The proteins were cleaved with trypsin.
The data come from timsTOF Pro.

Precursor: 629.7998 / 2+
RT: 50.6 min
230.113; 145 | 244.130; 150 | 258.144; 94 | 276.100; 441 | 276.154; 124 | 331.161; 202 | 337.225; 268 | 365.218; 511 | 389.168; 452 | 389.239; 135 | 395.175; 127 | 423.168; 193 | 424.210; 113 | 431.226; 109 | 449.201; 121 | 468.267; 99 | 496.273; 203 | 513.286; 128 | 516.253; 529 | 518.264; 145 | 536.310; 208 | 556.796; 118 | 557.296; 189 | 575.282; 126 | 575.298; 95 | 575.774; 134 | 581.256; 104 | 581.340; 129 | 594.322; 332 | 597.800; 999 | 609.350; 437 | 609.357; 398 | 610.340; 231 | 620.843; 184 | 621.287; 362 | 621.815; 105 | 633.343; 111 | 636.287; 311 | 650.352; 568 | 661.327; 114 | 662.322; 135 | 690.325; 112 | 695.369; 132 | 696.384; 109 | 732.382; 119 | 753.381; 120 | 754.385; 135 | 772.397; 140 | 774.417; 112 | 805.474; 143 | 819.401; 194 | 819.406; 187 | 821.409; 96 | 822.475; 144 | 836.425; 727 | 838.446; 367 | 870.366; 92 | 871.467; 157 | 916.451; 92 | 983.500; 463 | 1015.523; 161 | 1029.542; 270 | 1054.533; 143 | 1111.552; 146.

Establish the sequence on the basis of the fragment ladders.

At charge 2+, a precursor m/z of 629.7998 gives a neutral mass of 1257.585 Da.

y series, read from the C-terminus, starting from water plus a proton (19.018):
y2 276.154: +257.136 = a gap that may be A + W, or E + K, or R + T (this step gives no order)
y3 389.239: +113.085 = L/I
y4 536.310: +147.071 = F
y5 650.352: +114.042 = N
y6 836.425: +186.073 = W
y7 983.500: +147.075 = F
y8 1054.533: +71.033 = A
y9 1111.552: +57.019 = G
MH+ - last y ion: 147.04 = M(+15.99)

b ladder from the N-terminus, baseline proton = 1.007:
b 276.100: +275.093 = a gap that may be M(+15.99) + Q (this step gives no order)
b 423.168: +147.068 = F
b 870.366: +447.198 = a gap, left open
Going from the last b ion to the whole peptide (MH+ minus water): 370.22 = a gap, left open

From these steps alone: M(ox)GAFWNFL[gap 257.136]. Leu and Ile weigh the same, so both are written L.

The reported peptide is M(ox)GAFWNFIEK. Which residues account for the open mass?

EK weighs 257.138, for the gap of 257.136.
Its calculated mass is 1257.585 Da, and the precursor gives 1257.585.

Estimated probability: 0.99
Peaks accounted for: prec-CH4SO++ (597.800), y6 (836.425), y5 (650.352), y7 (983.500), b3 (276.100), prec-NH3++ (621.287), y4 (536.310), y6-NH3 (819.401), b4 (423.168), y9 (1111.552), y8 (1054.533), y3 (389.239), a4 (395.175), y2 (276.154), y2-H2O (258.144), b7 (870.366)